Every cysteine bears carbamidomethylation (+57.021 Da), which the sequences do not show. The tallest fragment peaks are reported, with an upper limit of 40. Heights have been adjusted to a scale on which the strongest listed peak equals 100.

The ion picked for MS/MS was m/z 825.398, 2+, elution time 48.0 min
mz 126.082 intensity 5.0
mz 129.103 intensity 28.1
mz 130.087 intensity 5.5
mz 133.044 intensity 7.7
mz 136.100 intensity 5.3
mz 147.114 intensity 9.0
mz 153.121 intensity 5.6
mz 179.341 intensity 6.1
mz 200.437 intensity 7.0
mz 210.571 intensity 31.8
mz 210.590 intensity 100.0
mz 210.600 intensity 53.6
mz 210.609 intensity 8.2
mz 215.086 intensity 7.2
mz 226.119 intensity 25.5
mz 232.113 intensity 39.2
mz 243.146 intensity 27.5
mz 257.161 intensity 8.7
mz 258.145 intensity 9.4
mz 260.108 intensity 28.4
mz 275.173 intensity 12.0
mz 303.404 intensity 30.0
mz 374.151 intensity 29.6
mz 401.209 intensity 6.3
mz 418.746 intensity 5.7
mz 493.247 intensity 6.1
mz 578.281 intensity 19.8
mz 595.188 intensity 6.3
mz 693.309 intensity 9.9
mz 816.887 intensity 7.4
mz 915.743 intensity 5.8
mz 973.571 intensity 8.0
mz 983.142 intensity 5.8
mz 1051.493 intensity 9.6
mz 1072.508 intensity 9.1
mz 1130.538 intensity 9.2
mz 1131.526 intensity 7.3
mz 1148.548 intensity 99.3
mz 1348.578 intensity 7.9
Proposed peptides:
#1 CVNKPGTSLDSSEQK | 0.99
Mods: only the fixed ones; Explained intensity: 53%; Backbone bonds with an ion: 8 of 14; Protein match: Mitochondrial import inner membrane translocase subunit (Dmel\CG34132, Q0E8V7); Location: 39-53; Neutral mass: 1648.781 Da; Residues whose order the peaks leave open: C1-V2, G6-L9, S11-E13
Peak assignments:
  129.103 y1-18
  130.087 y1-17
  133.044 a1
  147.114 y1
  232.113 a2
  243.146 int(NK)
  257.161 y2-18
  258.145 y2-17
  260.108 b2
  275.173 y2
  374.151 b3
  578.281 y5
  693.309 y6
  816.887 p-17^2
  1051.493 y10
  1072.508 b10
  1130.538 y11-18
  1131.526 y11-17
  1148.548 y11

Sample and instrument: Sampled organism(s): Drosophila melanogaster. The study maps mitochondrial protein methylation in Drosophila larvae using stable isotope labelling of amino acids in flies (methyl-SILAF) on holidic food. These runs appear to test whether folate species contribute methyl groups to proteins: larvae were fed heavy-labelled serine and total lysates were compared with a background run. Enzyme used for proteolysis: trypsin. Fragment ions were generated by HCD.